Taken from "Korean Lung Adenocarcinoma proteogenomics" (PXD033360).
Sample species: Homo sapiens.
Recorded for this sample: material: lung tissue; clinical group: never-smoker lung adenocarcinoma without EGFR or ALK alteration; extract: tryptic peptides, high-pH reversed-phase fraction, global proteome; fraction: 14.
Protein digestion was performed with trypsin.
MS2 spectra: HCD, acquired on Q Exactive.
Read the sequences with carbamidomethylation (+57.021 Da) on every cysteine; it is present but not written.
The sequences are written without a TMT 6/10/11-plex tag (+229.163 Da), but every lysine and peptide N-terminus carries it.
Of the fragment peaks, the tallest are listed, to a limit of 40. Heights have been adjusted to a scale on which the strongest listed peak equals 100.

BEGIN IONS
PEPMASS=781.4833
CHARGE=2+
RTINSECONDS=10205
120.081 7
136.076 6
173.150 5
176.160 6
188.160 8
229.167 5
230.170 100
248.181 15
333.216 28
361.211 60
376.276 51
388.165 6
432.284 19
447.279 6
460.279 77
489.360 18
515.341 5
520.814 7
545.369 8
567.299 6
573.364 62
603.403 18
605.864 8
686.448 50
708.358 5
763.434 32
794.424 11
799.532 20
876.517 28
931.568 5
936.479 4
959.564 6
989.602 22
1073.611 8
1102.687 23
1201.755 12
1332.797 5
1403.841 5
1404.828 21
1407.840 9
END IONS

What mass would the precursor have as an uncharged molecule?
1560.952 Da, which is the difference m/z − 1.00728 multiplied by 2.

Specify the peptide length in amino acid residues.
9 residues.

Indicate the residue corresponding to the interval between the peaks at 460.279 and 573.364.
The peaks are 113.085 apart, matching leucine or isoleucine (L/I) with residue mass 113.084.

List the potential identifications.
MVILLCNLK
Assignment confidence: high

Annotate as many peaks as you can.
y1 376.276, y2 489.360, y3 603.403, y4 763.434, y5 876.517, y6 989.602, y7 1102.687, y8 1201.755, b1 361.211, b2 460.279, b3 573.364, b4 686.448, b5 799.532, b6 959.564, b7 1073.611, a1 333.216, a2 432.284, a3 545.369, a6 931.568, int LCN 388.165, cleaved tag 230.170

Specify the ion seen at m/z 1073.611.
mz=1073.611; ion=b7; description=the first 7 residues (MVILLCN), charge 1+

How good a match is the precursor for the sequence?
m/z calculated: 781.4823. Resulting error: +1.2 ppm.